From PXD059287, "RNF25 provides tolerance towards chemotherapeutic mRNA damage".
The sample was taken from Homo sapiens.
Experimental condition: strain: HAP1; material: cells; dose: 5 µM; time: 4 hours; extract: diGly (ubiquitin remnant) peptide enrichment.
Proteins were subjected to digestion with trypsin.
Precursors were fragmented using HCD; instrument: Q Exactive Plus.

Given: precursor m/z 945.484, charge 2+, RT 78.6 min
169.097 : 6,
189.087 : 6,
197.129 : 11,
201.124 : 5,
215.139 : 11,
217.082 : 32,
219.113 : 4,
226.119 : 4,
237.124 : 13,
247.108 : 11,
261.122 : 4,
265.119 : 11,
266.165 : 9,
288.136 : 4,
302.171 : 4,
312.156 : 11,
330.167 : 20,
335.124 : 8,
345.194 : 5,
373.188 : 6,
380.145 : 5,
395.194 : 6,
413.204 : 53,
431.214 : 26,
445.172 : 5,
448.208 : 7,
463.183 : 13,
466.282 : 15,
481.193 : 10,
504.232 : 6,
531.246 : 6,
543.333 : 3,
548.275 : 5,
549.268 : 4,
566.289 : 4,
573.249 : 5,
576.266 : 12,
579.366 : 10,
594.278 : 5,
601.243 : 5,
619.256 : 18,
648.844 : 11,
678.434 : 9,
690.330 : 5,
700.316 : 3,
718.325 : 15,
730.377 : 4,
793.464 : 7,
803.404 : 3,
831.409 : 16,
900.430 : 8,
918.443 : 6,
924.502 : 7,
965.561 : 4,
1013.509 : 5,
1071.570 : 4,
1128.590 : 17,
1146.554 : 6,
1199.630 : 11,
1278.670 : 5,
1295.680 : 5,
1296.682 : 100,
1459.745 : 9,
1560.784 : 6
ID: TDITYPAGFMDVISIDK(+4) (0.99)
PTMs: a SILAC label on K17; Elemental formula: C85H128[2H]4N18O28S; Explained intensity: 74%; Bond coverage: 13 of 16; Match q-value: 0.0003; From protein: Small ribosomal subunit protein eS4, X isoform (RPS4X, P62701); Taxon: Homo sapiens; Observed mass: 1888.953 Da; Order not shown by the fragments: T1-D2, S14-I15, D16-K17
Labelled peaks: int. PA (169.097), a2 (189.087), int. IT-H2O (197.129), int. IS (201.124), int. IT (215.139), b2 (217.082), int. PAG (226.119), int. TY-CO (237.124), int. TY-H2O (247.108), int. YP (261.122), int. TY (265.119), y2 (266.165), a3 (302.171), b3-H2O (312.156), b3 (330.167), int. PAGF (373.188), b4-H2O (413.204), b4 (431.214), y4 (466.282), int. PAGFM (504.232), b5-H2O (576.266), y5 (579.366), b5 (594.278), int. PAGFMD (619.256), y12++ (648.844), y6 (678.434), y13++ (730.377), y7 (793.464), y8 (924.502), y9 (1071.570), y10 (1128.590), y11 (1199.630), y12-H2O (1278.670), y12 (1296.682), y13 (1459.745), y14 (1560.784)